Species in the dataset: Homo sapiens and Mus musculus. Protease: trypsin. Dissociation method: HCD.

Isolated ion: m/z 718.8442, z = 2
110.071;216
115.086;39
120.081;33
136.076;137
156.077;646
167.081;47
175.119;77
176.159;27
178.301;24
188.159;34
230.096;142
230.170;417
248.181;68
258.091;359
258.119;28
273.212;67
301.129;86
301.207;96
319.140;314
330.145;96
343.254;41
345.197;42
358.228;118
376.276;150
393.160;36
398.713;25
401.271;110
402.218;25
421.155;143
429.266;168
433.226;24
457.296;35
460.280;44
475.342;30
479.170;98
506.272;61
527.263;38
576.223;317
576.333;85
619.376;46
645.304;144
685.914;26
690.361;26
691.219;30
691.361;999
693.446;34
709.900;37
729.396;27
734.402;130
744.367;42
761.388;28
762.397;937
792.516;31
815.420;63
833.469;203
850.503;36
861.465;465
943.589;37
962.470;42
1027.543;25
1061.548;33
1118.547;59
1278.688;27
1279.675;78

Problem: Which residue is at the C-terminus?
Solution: H = histidine.

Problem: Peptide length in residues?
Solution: Peptide length = 11 residues.

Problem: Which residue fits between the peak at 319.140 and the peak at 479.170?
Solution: The step is 160.030; cysteine (C) with carbamidomethylation has residue mass 160.031 and matches it.

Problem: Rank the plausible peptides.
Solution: (+229.16)-AGAFDAVPC(+57.02)YH - 0.99

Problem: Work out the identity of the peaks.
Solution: 110.071: Imm-H, 120.081: Imm-F, 136.076: Imm-Y, 156.077: y1, 230.096: internal PC(+57.02)-CO, 230.170: intact tag, 258.091: internal PC(+57.02), 273.212: a1, 301.129: y2-H2O, 301.207: b1, 319.140: y2, 358.228: b2, 401.271: a3, 421.155: internal PC(+57.02)Y, 429.266: b3, 479.170: y3, 576.223: y4, 576.333: b4, 691.361: b5, 734.402: a6, 762.397: b6, 833.469: a7, 861.465: b7, 1118.547: b9

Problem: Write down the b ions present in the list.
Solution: b1, b2, b3, b4, b5, b6, b7 and b9.

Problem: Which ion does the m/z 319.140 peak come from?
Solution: mz=319.140; ion=y2; description=the last 2 residues (YH), charge 1+

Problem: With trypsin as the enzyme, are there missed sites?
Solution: Zero.